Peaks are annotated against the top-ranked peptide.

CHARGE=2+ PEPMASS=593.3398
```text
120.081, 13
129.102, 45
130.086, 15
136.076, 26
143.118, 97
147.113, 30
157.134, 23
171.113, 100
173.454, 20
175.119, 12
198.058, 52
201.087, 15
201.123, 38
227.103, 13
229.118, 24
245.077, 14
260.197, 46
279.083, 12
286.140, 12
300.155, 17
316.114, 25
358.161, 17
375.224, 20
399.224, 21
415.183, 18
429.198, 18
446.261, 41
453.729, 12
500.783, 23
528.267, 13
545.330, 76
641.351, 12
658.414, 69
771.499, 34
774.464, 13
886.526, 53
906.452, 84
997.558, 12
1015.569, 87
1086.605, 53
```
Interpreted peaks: y1+ +K 147.113; y2+ +I 260.197; y3+ +D 375.224; y4+ +A 446.261; y5+ +V 545.330; y6+ +I 658.414; y7+ +L 771.499; y8+ +D 886.526; y9+ +E 1015.569; y10+ +A 1086.605; b2+ +VA 171.113; b3+ +E 300.155; b4+ +D 415.183; b5+ +L 528.267; b6+ +I 641.351; y1-H2O+ 129.102; y1-NH3+ 130.086; y9-H2O+ 997.558; a2+ 143.118; internal AE 201.087; internal DL-CO 201.123; internal DL 229.118; internal ED 245.077; internal VAD 286.140; internal AED 316.114; internal EDL 358.161; internal IVAD 399.224; internal AEDL 429.198
Best candidate: VAEDLIVADIK
How sure: very high, 99%
Close rivals: none
PTMs: none | Chemical formula: C53H92N12O18 | Precursor error: -0.2 ppm | Intensity explained: 77% | From protein: DUF507 domain-containing protein (SMUL_2660, A0AA86AQK5) | Protein positions: 37-47 | Order not shown by the fragments: none

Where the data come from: The study's record names Sulfurospirillum multivorans and Sulfurospirillum cavolei NBRC 109482. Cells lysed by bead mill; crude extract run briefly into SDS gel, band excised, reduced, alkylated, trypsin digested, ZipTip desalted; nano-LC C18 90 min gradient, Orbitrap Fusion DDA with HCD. Recorded for this sample: material: cells; extract: crude extract, short SDS gel cleanup. Proteins were subjected to digestion with trypsin. Acquisition: HCD on Orbitrap Fusion.